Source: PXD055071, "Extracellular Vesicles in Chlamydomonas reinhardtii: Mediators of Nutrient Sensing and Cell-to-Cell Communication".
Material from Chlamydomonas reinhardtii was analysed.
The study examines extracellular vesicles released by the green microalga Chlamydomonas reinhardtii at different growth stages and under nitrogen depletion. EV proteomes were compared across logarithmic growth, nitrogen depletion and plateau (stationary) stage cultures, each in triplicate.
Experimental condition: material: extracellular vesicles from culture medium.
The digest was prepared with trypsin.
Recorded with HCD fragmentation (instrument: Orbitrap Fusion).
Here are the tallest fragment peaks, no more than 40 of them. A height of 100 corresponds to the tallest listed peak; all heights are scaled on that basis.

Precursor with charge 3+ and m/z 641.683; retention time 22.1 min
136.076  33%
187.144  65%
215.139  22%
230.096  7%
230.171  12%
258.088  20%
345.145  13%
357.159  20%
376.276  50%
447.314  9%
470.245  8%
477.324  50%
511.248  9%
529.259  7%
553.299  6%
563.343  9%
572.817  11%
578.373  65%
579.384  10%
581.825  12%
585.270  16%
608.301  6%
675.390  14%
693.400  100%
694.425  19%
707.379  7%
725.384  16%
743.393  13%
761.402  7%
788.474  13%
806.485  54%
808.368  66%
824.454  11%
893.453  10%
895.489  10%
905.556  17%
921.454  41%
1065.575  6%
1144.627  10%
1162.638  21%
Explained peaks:
187.144: a2
215.139: b2
230.171: whole tag
357.159: internal PC[Carbamidomethyl]V
376.276: y1
470.245: internal PC[Carbamidomethyl]VL
477.324: y2
572.817: y8-H2O^2+
578.373: y3
581.825: y8^2+
585.270: internal PC[Carbamidomethyl]VLD
675.390: y4-H2O
693.400: y4
743.393: b8-H2O
761.402: b8
788.474: y5-H2O
806.485: y5
905.556: y6
1065.575: y7
1144.627: y8-H2O
1162.638: y8
Shortlist:
- TISSTVTAPC[Carbamidomethyl]VLDTTK[TMT6plex]: very strong, 99%
Mods: carbamidomethylation on C10 and a TMT 6/10/11-plex tag on K16; Molecular formula: C79[13C]4H144N19[15N]O29S; Calculated monoisotopic mass: 1922.0233 Da; Explained intensity: 65%; Neutral mass: 1922.027 Da